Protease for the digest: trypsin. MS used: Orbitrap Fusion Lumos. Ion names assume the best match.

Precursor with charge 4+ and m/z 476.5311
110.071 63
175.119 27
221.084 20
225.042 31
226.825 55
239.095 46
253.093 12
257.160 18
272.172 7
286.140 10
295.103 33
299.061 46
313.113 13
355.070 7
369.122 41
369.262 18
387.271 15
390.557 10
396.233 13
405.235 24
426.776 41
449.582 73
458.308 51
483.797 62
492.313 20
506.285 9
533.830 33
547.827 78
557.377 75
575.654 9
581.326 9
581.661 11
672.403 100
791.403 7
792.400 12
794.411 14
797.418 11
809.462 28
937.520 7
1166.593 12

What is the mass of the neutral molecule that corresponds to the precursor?
1902.095 Da, i.e. (m/z − 1.00728) × 4.

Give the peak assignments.
mz,ion
175.119,y_1 +R
387.271,y_3 +IV
458.308,y_4 +A
557.377,y_5 +V
672.403,y_6 +D
809.462,y_7 +H
405.235,y_7(2+)
937.520,y_8 +Q
1166.593,y_10 +N(+0.98)N
369.262,b_1(2+) +(+304.21)-K(+304.21)
426.776,b_2(2+) +N(+0.98)
483.797,b_3(2+) +N
547.827,b_4(2+) +Q
449.582,b_6(3+) +HD
506.285,b_8(3+) +VA
257.160,y_2-NH3
396.233,y_7-H2O(2+)
253.093,int(HD)
286.140,int(DVA)
110.071,immonium H

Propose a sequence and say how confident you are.
(+304.21)-K(+304.21)N(+0.98)NQHDVAIVR
P(correct): 0.90
Close rivals: (+304.21)-K(+304.21)NN(+0.98)QHDVAIVR 0.10
Localization is not certain.

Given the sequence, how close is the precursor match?
By calculation the m/z is 476.5306, which means an error of +1.1 ppm.

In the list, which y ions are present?
y1, y3, y4, y5, y6, y7, y8 and y10.

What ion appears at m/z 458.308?
The signal at m/z 458.308 is annotated y_4: the last 4 residues (AIVR), charge 1+.